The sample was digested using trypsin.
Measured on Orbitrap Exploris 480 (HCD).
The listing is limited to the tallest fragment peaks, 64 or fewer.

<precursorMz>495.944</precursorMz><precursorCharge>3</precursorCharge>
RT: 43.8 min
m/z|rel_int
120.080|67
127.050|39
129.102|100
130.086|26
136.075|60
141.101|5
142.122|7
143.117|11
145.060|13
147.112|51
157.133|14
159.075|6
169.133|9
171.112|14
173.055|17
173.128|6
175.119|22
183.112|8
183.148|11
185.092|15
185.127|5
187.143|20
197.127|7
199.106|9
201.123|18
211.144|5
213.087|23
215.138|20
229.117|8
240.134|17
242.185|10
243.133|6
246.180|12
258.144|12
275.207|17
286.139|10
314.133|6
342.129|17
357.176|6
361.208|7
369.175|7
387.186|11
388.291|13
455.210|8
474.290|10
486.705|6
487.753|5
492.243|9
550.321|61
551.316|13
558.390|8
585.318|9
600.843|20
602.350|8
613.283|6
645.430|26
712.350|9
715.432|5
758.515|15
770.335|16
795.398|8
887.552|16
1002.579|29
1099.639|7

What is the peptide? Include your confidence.
GDITPDELSAVIKK, probability 99%

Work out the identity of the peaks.
147.112 = y1; 275.207 = y2; 388.291 = y3; 645.430 = y6; 758.515 = y7; 887.552 = y8; 1002.579 = y9; 1099.639 = y10; 550.321 = y10²⁺; 600.843 = y11²⁺; 173.055 = b2; 286.139 = b3; 387.186 = b4; 129.102 = y1-H2O; 130.086 = y1-NH3; 369.175 = b4-H2O; 145.060 = a2; 258.144 = a3; 314.133 = int. TPD; 342.129 = int. PDE; 455.210 = int. PDEL; 613.283 = int. PDELSA
Likely co-fragmented peptide: KESFYDLQLDVK/3 at m/z 495.59, with 246.180 = y2; 361.208 = y3; 474.290 = y4; 492.243 = b4; 602.350 = y5; 715.432 = y6; 770.335 = b6